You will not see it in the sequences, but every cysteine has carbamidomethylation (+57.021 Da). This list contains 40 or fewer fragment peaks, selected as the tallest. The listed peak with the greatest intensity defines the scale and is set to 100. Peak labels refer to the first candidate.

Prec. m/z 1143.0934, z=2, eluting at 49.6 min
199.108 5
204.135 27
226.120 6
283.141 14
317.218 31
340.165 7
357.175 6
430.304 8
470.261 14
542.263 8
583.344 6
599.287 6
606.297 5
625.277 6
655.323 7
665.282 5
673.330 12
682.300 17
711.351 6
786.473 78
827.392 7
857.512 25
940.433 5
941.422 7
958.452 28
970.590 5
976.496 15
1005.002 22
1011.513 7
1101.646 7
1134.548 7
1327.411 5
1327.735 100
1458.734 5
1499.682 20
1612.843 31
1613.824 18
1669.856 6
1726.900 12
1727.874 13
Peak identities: y2 (204.135); y3 (317.218); y4 (430.304); y8 (786.473); y9 (857.512); y10 (970.590); y11 (1101.646); y13 (1327.735); y16 (1612.843); y17 (1669.856); y18 (1726.900); y20 2+ (976.496); y21 2+ (1005.002); b7 (673.330); b9 (827.392); b10 (958.452); b15 (1499.682); b5-NH3 (542.263); b6-NH3 (599.287); b7-H2O (655.323); b10-H2O (940.433); b10-NH3 (941.422); internal PT (199.108); internal PQ (226.120); internal GPQ (283.141); internal APTS (357.175); internal PTSAI (470.261); internal PTSAII (583.344)
Possible peptides:
1. YLGPQGGPGMPEMLAPTSAIIGK - 99%
PTMs: none
Monoisotopic mass: 2284.1596 Da
Explained intensity: 84%
Measured neutral mass: 2284.172 Da

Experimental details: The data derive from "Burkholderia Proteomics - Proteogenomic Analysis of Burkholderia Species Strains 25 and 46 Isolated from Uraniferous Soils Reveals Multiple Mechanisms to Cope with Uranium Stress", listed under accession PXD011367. Material from Burkholderia sp. H5.7(2011) was analysed. Sample details: strain: SRS-46; genome: SAMN08567954; material: cells; treatment: untreated (no uranium); dose: 0 µM uranium; time: 1 day; medium: 4 M medium with 0.04% yeast extract. Cleaved with trypsin. Data were collected on Q Exactive.